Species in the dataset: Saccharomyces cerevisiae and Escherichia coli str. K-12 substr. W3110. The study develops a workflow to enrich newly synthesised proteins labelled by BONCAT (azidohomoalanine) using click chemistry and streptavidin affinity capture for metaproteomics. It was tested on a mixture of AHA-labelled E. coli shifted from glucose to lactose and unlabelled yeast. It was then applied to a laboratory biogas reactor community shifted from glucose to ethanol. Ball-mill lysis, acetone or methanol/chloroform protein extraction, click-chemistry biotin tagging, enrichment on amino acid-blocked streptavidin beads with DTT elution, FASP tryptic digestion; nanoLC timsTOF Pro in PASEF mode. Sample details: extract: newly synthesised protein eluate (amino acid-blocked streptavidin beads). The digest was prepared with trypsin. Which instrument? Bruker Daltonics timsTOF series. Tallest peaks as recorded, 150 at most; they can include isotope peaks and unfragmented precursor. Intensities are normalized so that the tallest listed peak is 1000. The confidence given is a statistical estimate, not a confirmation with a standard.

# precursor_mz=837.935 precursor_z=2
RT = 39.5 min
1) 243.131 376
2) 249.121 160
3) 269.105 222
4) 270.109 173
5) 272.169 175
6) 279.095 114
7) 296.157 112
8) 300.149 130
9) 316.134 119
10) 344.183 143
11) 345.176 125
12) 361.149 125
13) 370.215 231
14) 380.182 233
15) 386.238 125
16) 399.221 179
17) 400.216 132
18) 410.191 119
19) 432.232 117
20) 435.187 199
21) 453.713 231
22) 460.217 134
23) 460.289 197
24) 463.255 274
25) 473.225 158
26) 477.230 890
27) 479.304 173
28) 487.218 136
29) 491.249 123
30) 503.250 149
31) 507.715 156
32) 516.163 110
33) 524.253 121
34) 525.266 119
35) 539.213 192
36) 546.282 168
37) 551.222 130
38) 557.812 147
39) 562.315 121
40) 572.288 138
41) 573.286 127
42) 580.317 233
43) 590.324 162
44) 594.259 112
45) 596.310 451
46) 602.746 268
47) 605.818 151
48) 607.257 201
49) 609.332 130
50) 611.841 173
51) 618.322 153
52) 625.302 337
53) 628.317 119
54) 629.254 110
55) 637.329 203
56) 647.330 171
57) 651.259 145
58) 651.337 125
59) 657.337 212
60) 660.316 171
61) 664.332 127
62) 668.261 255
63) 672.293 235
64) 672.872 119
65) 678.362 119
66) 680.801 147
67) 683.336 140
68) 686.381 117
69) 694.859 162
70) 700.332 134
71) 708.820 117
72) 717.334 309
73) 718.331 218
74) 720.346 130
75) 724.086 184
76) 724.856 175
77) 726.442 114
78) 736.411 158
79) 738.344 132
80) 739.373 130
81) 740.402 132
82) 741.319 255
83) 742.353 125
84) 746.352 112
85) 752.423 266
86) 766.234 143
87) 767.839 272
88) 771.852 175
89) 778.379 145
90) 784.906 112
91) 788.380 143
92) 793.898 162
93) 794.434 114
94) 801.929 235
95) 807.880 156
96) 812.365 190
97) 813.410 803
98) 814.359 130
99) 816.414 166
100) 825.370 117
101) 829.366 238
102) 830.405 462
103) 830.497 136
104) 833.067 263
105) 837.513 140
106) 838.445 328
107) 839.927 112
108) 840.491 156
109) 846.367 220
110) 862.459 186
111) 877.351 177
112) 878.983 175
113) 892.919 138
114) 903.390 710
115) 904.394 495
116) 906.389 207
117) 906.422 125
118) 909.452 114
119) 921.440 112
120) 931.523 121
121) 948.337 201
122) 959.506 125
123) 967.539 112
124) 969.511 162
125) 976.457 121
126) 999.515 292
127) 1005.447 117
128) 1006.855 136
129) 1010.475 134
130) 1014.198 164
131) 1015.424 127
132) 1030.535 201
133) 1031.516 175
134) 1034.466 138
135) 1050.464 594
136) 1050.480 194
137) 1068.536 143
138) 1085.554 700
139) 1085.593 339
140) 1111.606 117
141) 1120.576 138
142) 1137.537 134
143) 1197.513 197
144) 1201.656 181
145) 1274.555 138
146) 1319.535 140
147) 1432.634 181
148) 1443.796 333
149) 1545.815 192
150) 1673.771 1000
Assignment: VVYDISGKPPATIEW [0.30]
Neutral mass: 1673.855 Da
Fragment annotation:
y7: 813.410
y10: 1085.554
y12(2+): 657.337
b4: 477.230
b5: 590.324
b8: 862.459
b9: 959.506
y9-NH3(2+): 491.249
y10-NH3: 1068.536
b12-H2O(2+): 605.818
a9: 931.523